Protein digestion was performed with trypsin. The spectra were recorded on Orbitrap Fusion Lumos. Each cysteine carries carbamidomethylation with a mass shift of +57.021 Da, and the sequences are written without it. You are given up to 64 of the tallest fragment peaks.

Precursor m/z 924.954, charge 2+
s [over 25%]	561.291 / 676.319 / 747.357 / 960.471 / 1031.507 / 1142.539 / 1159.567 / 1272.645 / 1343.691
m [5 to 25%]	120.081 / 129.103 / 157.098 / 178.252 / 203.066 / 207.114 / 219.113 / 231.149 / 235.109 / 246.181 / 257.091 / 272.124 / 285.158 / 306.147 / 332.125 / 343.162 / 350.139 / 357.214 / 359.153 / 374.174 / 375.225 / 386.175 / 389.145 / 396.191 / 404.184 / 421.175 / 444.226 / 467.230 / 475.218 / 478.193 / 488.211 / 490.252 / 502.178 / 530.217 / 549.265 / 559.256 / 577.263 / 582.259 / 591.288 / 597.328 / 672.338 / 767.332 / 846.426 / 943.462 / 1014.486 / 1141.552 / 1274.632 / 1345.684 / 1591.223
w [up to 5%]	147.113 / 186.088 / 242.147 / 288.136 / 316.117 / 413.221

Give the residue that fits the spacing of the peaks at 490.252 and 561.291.
Gap of 71.039 observed, consistent with residue mass 71.037 for alanine (A).

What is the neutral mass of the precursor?
Take the m/z, subtract 1.00728, multiply what remains by 2, and you get 1847.893 Da.

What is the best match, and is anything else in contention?
GVDSFAIQANVADADEVK (0.99)

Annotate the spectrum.
1031.51 = y10 | 1272.65 = y12 | 1159.57 = y11 | 1142.54 = y11-NH3 | 1343.69 = y13 | 747.36 = y7 | 561.29 = y5 | 960.47 = y9 | 676.32 = y6 | 846.43 = y8 | 490.25 = y4 | 421.18 = internal DSFA | 332.13 = internal DSF-H2O | 129.10 = a2 | 272.12 = b3 | 1141.55 = y11-H2O | 350.14 = internal DSF | 577.26 = b6 | 235.11 = internal SF | 306.15 = internal SFA | 157.10 = b2 | 357.21 = y3-H2O | 246.18 = y2 | 559.26 = b6-H2O | 203.07 = internal DS | 219.11 = internal FA | 120.08 = F immonium | 1014.49 = y10-NH3 | 549.27 = a6 | 207.11 = internal SF-CO | 488.21 = b5-H2O | 672.34 = y13 2+ | 375.23 = y3 | 359.15 = b4 | 285.16 = internal ANV | 288.14 = internal SFA-H2O | 147.11 = y1 | 186.09 = internal AN | 316.12 = internal ADE

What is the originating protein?
3-oxoacyl-[acyl-carrier-protein] reductase FabG (fabG, P0A0H9), residues 53 to 70.

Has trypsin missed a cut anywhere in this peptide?
No missed cleavages.